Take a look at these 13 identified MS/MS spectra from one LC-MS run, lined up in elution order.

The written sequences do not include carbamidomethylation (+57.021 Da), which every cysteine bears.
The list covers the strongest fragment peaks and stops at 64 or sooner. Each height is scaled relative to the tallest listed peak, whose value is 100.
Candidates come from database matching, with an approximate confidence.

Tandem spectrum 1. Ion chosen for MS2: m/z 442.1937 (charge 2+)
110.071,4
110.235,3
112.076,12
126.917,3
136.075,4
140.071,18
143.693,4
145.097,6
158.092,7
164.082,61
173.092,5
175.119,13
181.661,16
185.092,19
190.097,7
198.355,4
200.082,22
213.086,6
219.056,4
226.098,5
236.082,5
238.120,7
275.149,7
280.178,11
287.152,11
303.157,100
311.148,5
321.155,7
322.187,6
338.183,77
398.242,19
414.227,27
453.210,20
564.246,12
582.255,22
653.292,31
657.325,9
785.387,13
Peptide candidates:
1) ETAEDYR (almost certain)
Backbone bonds with an ion: 5 of 6
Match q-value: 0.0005
Taxon: Mycobacterium tuberculosis
Order taken from the database: E1-T2
Peak annotations:
* 338.183 = y2+
* 653.292 = y5+
* 582.255 = y4+
* 453.210 = y3+
* 175.119 = y1+
* 564.246 = y4-H2O+
* 321.155 = y2-NH3+
* 158.092 = y1-NH3+
* 213.086 = b2-H2O+
* 136.075 = imm Y

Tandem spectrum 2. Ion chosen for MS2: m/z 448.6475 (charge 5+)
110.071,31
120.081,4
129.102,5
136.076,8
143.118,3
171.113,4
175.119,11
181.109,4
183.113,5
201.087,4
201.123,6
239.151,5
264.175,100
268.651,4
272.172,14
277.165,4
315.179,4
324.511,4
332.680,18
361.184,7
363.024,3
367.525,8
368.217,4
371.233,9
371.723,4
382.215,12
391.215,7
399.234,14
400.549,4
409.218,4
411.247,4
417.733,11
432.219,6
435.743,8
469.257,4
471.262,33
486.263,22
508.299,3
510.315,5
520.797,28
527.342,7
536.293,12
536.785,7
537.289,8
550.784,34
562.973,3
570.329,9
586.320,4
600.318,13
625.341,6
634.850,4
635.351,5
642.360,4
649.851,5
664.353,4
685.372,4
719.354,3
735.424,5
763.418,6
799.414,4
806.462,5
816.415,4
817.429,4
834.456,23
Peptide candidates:
1) RIEHQVAHEVVAEVDVRPR (almost certain)
Backbone bonds with an ion: 13 of 18
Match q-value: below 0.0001
Taxon: Mycobacterium tuberculosis
Order taken from the database: R1-E3, E13-D15, V16-R17
Peak annotations:
* 264.175 = y4++
* 550.784 = b9++
* 471.262 = y8++
* 110.071 = imm H
* 520.797 = y9++
* 834.456 = b7+
* 486.263 = b8++
* 332.680 = b5++
* 399.234 = b3+
* 272.172 = y2+
* 600.318 = b10++
* 536.293 = b4+
* 382.215 = b6++
* 417.733 = b7++
* 175.119 = y1+
* 570.329 = y10++
* 367.525 = b9+++
* 435.743 = y7++
* 527.342 = y4+
* 763.418 = b6+
* 625.341 = y5-NH3+
* 649.851 = b11++
* 635.351 = y11++ isotope
* 806.462 = a7+
* 510.315 = y4-NH3+
* 735.424 = a6+
* 634.850 = y11++
* 400.549 = b10+++
* 411.247 = y3-NH3+
* 201.087 = int AE
* 268.651 = b4++
* 685.372 = b12++
* 324.511 = b8+++
* 409.218 = b7-NH3++
* 664.353 = b5+
* 817.429 = b7-NH3+
* 171.113 = int VA
* 469.257 = y12+++
* 508.299 = a4+
* 143.118 = int VA-CO

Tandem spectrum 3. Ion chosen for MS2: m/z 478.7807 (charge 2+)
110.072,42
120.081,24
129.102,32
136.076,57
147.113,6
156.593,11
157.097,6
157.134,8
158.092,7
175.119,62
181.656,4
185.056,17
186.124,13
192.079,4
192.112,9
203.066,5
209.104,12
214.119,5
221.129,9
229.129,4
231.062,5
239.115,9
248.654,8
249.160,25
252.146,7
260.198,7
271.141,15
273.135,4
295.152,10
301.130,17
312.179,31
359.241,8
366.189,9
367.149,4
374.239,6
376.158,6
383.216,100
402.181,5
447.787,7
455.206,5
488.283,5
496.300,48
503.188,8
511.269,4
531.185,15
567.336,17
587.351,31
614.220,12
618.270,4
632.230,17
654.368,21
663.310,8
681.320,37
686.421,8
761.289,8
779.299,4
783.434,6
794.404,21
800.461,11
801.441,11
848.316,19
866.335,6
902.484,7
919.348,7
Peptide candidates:
1) GVNVGGVNLK (highly likely)
Backbone bonds with an ion: 6 of 9
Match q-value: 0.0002
Taxon: Mycobacterium tuberculosis
Order taken from the database: G1-V2, G5-V7
Peak annotations:
* 129.102 = a2+
* 587.351 = y6+
* 271.141 = b3+
* 800.461 = y8+
* 686.421 = y7+
* 260.198 = y2+
* 147.113 = y1+
* 783.434 = y8-NH3+
* 374.239 = y3+
* 157.097 = b2+
Probable second peptide in the scan: DDYHTFSALAHR (3+, m/z 478.23): y1+ 175.119, b2+ 231.062, y2+ 312.179, y3+ 383.216, y4+ 496.300, b4+ 531.185, y5+ 567.336, b5+ 632.230, y6+ 654.368, b6+ 779.299, y7+ 801.441, b7+ 866.335, y8+ 902.484

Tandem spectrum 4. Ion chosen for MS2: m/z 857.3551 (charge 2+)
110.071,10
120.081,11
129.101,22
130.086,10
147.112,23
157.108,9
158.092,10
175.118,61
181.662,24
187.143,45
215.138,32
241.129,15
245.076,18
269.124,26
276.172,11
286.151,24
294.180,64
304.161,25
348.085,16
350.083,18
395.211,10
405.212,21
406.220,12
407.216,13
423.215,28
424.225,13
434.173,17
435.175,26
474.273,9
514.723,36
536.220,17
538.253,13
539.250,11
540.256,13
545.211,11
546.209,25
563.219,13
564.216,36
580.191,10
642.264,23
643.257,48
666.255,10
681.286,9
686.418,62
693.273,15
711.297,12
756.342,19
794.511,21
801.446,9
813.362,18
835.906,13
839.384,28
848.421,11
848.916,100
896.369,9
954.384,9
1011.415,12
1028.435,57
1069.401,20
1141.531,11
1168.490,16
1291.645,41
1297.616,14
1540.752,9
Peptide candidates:
1) M(+15.99)NNGLVDASDFDDER (highly likely)
Backbone bonds with an ion: 6 of 14
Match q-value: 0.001
Taxon: Mycobacterium tuberculosis
Order taken from the database: M1-L5, A8-D10, F11-D13
Peak annotations:
* 175.118 = y1+
* 304.161 = y2+
* 286.151 = y2-H2O+
* 1069.401 = y9+
* 813.362 = b8-H2O+
* 1168.490 = y10+
* 120.081 = imm F
* 158.092 = y1-NH3+
* 681.286 = y5+
* 157.108 = y1-H2O+
* 954.384 = y8+
Probable second peptide in the scan: REHPTYEDIVGLER (2+, m/z 857.43): y6+ 686.418, y7+ 801.446, b9+ 1141.531, y11+ 1291.645, b11+ 1297.616

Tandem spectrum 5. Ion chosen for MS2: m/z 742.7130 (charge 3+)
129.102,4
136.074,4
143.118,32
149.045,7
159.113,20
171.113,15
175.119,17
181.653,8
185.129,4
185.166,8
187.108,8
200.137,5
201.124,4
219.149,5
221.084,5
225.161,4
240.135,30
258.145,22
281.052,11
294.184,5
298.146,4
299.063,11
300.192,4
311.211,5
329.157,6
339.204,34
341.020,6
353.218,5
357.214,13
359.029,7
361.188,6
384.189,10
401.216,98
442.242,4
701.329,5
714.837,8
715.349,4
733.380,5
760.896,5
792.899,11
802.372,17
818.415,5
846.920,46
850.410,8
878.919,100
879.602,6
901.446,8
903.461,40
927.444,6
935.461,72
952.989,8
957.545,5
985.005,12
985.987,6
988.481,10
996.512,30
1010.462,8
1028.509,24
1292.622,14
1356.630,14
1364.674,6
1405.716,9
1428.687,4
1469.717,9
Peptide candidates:
1) GISVLGDRPPM(+15.99)VSVTNADPER (almost certain)
Backbone bonds with an ion: 13 of 20
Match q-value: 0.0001
Taxon: Mycobacterium tuberculosis
Order taken from the database: G1-I2, P9-V12, N16-D18, P19-E20
Peak annotations:
* 878.919 = y16++
* 401.216 = y3+
* 935.461 = y17++
* 846.920 = y16-CH4SO++
* 903.461 = y17-CH4SO++
* 339.204 = b4-H2O+
* 143.118 = a2+
* 996.512 = y19-CH4SO++
* 240.135 = b3-H2O+
* 1028.509 = y19++
* 258.145 = b3+
* 159.113 = int SV-CO
* 175.119 = y1+
* 802.372 = y7+
* 171.113 = b2+
* 357.214 = b4+
* 985.005 = y18++
* 792.899 = y14++
* 988.481 = y9+
* 384.189 = y3-NH3+
* 714.837 = y13++
* 901.446 = y8+
* 850.410 = y15++
* 187.108 = int SV
* 952.989 = b19-H2O++
* 329.157 = int GDR
* 818.415 = y15-CH4SO++
* 760.896 = y14-CH4SO++
* 701.329 = y6+
* 300.192 = int ISV
* 201.124 = int IS
* 442.242 = int LGDR
* 1428.687 = y13+

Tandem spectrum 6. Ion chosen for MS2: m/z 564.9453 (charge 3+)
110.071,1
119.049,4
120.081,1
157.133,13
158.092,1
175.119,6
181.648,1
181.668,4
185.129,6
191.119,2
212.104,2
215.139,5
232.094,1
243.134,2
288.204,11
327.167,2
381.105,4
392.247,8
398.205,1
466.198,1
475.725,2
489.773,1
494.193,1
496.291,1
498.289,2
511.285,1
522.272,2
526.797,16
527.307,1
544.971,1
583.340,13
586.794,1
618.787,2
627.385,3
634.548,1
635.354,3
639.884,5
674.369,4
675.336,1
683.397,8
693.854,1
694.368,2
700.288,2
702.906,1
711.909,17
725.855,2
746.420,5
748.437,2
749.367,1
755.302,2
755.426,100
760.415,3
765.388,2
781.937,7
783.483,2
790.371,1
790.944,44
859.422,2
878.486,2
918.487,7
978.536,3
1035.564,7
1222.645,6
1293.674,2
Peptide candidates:
1) LETLNATHLFM(+15.99)ACR (highly likely)
Backbone bonds with an ion: 7 of 13
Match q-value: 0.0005
Taxon: Mycobacterium tuberculosis
Order taken from the database: N5-T7, H8-L9, F10-C13
Peak annotations:
* 175.119 = y1+
* 215.139 = a2+
* 725.855 = y12++
* 475.725 = y7++
* 700.288 = y5+
* 243.134 = b2+
* 618.787 = y10++
* 120.081 = imm F
* 790.371 = y13++
* 110.071 = imm H
* 675.336 = y11++
* 693.854 = y12-CH4SO++
* 158.092 = y1-NH3+

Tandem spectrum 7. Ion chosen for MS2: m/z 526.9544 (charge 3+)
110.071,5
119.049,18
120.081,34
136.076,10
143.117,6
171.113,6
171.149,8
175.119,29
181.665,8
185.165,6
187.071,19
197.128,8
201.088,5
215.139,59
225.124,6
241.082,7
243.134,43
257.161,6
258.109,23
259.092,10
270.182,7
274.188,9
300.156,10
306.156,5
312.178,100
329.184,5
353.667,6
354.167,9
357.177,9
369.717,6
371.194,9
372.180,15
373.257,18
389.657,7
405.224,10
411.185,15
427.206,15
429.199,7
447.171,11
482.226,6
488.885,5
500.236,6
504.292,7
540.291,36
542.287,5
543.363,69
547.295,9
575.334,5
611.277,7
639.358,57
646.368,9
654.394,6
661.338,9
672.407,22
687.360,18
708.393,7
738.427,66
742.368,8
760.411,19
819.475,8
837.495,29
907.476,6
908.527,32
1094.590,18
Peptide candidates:
1) IEELGEAVVVIDHR (almost certain)
Backbone bonds with an ion: 12 of 13
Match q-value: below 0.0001
Taxon: Mycobacterium tuberculosis
Order taken from the database: I1-E2
Peak annotations:
* 312.178 = y2+
* 738.427 = y6+
* 215.139 = a2+
* 639.358 = y5+
* 243.134 = b2+
* 540.291 = y4+
* 908.527 = y8+
* 175.119 = y1+
* 837.495 = y7+
* 258.109 = int GEA
* 187.071 = int GE
* 1094.590 = y10+
* 427.206 = y3+
* 372.180 = b3+
* 259.092 = int EE
* 300.156 = int ELG
* 354.167 = b3-H2O+
* 357.177 = int GEAV
* 371.194 = int LGEA
* 742.368 = b7+
* 429.199 = int EELG
* 241.082 = int EE-H2O
* 270.182 = int AVV
* 225.124 = b2-H2O+
* 143.117 = int LG-CO
* 369.717 = y6++
* 171.113 = int LG
* 542.287 = b5+
* 110.071 = imm H
* 201.088 = int EA
Probable second peptide in the scan: VPAHVAANFEGLVVR (3+, m/z 526.96): b2+ 197.128, y2+ 274.188, y3+ 373.257, b4+ 405.224, b5+ 504.292, y5+ 543.363, b6+ 575.334, b7+ 646.368, y6+ 672.407, b8+ 760.411, y7+ 819.475, b9+ 907.476

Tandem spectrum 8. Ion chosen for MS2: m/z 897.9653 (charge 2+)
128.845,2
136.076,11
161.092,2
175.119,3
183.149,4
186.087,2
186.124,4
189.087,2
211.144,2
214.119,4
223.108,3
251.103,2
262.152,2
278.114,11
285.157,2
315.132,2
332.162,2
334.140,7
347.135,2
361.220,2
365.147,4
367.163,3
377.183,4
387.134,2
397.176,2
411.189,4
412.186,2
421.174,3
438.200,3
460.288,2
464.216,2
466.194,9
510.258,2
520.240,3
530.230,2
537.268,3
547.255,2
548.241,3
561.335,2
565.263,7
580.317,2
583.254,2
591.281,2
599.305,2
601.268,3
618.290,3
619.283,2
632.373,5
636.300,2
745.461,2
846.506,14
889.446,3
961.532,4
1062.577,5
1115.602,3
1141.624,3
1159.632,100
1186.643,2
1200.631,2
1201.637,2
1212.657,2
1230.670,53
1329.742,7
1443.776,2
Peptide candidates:
1) TSYNVAPTDTIATVVSR (almost certain)
Backbone bonds with an ion: 15 of 16
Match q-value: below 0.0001
Taxon: Mycobacterium tuberculosis
Order taken from the database: T1-S2
Peak annotations:
* 1159.632 = y11+
* 1230.670 = y12+
* 846.506 = y8+
* 136.076 = imm Y
* 278.114 = int YN
* 466.194 = b4+
* 565.263 = b5+
* 334.140 = b3-H2O+
* 1329.742 = y13+
* 1062.577 = y10+
* 632.373 = y6+
* 377.183 = int YNV
* 961.532 = y9+
* 214.119 = int NV
* 365.147 = int SYN
* 186.124 = int NV-CO
* 1141.624 = y11-H2O+
* 175.119 = y1+
* 618.290 = b6-H2O+
* 537.268 = a5+
* 223.108 = int SY-CO
* 548.241 = b5-NH3+
* 889.446 = p-NH3++
* 438.200 = a4+
* 547.255 = b5-H2O+
* 636.300 = b6+
* 1443.776 = y14+
* 561.335 = y5+
* 745.461 = y7+
* 361.220 = y3+
* 285.157 = int NVA
* 251.103 = int SY
* 161.092 = a2+
* 347.135 = int SYN-H2O
* 1212.657 = y12-H2O+
* 460.288 = y4+
* 464.216 = int SYNV
* 189.087 = b2+
* 599.305 = int PTDTIA
* 580.317 = y11++
* 262.152 = y2+

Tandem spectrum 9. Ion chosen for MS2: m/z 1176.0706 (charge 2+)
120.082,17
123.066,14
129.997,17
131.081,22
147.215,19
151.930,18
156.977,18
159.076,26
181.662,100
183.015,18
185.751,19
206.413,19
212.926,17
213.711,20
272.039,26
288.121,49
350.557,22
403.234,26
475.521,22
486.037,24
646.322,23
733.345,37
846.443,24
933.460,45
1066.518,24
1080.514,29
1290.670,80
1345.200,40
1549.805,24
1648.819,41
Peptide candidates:
1) SAELSQSPSSSPLFSLSGADIDR (highly likely)
Backbone bonds with an ion: 10 of 22
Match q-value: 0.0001
Taxon: Mycobacterium tuberculosis
Order taken from the database: S1-A2, L4-S7, P8-S11, P12-L13, G18-D20, I21-R23
Peak annotations:
* 1290.670 = y12+
* 288.121 = b3+
* 933.460 = y9+
* 1648.819 = y16+
* 733.345 = y7+
* 1080.514 = y10+
* 403.234 = y3+
* 159.076 = b2+
* 846.443 = y8+
* 646.322 = y6+
* 131.081 = a2+
* 120.082 = imm F

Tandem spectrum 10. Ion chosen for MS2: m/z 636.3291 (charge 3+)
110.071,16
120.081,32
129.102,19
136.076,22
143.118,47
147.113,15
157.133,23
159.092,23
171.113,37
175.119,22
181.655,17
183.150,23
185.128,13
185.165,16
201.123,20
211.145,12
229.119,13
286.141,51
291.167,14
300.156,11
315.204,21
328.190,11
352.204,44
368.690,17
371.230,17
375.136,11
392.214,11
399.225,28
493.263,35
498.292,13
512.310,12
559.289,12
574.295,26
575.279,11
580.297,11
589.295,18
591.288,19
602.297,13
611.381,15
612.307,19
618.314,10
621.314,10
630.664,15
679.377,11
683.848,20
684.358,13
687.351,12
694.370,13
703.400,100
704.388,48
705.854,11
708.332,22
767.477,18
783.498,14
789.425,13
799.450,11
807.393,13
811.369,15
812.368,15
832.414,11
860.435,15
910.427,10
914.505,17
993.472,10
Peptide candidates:
1) AHPADVLPLWVAEM(+15.99)DVK (highly likely)
Backbone bonds with an ion: 6 of 16
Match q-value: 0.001
Taxon: Mycobacterium tuberculosis
Order taken from the database: A1-V6, P8-L9, A12-V16
Peak annotations:
* 159.092 = imm W
* 708.332 = y6+
* 129.102 = y1-H2O+
* 591.288 = b6+
* 914.505 = b9+
* 110.071 = imm H
* 630.664 = p-NH3+++
* 147.113 = y1+
* 807.393 = y7+
* 602.297 = y10++
* 392.214 = b8-H2O++
* 993.472 = y8+

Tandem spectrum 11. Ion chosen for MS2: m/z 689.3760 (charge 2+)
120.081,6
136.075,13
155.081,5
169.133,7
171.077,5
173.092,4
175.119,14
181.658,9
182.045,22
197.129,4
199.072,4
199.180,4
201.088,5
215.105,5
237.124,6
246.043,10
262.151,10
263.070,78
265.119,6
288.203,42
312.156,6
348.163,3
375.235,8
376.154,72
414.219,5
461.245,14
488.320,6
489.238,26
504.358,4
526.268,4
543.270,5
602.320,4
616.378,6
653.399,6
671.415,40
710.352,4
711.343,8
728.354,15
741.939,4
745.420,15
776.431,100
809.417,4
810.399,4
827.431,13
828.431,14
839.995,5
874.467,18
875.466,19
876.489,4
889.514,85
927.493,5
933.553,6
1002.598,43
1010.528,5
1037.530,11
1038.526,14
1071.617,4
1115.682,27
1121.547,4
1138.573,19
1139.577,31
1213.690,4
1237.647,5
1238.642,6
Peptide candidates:
1) DM(+15.99)LILPYLDIR (almost certain)
Backbone bonds with an ion: 6 of 10
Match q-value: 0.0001
Taxon: Mycobacterium tuberculosis
Order taken from the database: D1-M2, P6-D9
Peak annotations:
* 776.431 = y6+
* 889.514 = y7+
* 263.070 = b2+
* 376.154 = b3+
* 1002.598 = y8+
* 288.203 = y2+
* 1115.682 = y9+
* 489.238 = b4+
* 461.245 = a4+
* 175.119 = y1+
* 136.075 = imm Y
* 312.156 = b3-CH4SO+
* 602.320 = b5+
* 199.072 = b2-CH4SO+

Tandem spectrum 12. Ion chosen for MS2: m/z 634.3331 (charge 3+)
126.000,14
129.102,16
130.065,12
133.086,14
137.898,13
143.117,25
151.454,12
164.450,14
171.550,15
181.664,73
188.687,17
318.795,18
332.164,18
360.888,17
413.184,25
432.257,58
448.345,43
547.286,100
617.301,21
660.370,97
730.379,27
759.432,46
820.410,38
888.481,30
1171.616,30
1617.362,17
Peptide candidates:
1) AVLDM(+15.99)LAPWEVLDAVSR (highly likely)
Backbone bonds with an ion: 6 of 16
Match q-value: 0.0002
Taxon: Mycobacterium tuberculosis
Order taken from the database: A1-A7, P8-W9, A14-R17
Peak annotations:
* 547.286 = y5+
* 660.370 = y6+
* 432.257 = y4+
* 759.432 = y7+
* 1171.616 = y10+
* 888.481 = y8+
* 730.379 = b7+
* 143.117 = a2+
* 413.184 = int PWE
* 332.164 = int M(+15.99)LA

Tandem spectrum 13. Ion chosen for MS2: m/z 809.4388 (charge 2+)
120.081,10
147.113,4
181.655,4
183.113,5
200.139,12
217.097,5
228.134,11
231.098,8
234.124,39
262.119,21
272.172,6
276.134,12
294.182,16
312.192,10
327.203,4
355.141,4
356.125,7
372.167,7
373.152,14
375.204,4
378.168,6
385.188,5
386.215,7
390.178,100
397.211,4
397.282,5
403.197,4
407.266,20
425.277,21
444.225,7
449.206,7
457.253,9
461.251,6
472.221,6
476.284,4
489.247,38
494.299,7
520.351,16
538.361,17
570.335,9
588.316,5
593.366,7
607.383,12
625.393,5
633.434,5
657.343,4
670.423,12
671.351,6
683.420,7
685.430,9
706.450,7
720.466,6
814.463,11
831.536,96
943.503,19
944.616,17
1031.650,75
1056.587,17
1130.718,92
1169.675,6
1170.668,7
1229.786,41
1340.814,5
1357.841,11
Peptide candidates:
1) TEFALLEMLIANPR (highly likely)
Backbone bonds with an ion: 11 of 13
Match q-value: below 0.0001
Taxon: Mycobacterium tuberculosis
Order taken from the database: T1-E2, P13-R14
Peak annotations:
* 943.503 = y8+
* 1056.587 = y9+
* 814.463 = y7+
* 120.081 = imm F
* 570.335 = y5+
* 457.253 = y4+
* 231.098 = b2+
* 683.420 = y6+
* 386.215 = y3+
* 449.206 = b4+
* 1170.668 = y10+ isotope
* 1169.675 = y10+
* 378.168 = b3+
* 272.172 = y2+
Probable second peptide in the scan: NFQVVSIPTLILFK (2+, m/z 809.98): y1+ 147.113, b2+ 262.119, y2+ 294.182, b3+ 390.178, y3+ 407.266, b4+ 489.247, y4+ 520.351, b5+ 588.316, y5+ 633.434, y7+ 831.536, y8+ 944.616, y9+ 1031.650, y10+ 1130.718, y11+ 1229.786, y12+ 1357.841

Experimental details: Taxonomy: Mycobacterium tuberculosis H37Rv. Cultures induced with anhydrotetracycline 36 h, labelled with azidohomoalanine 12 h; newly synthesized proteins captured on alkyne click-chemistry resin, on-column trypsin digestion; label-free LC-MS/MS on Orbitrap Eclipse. enzyme=trypsin. The instrument in this experiment was Orbitrap Eclipse.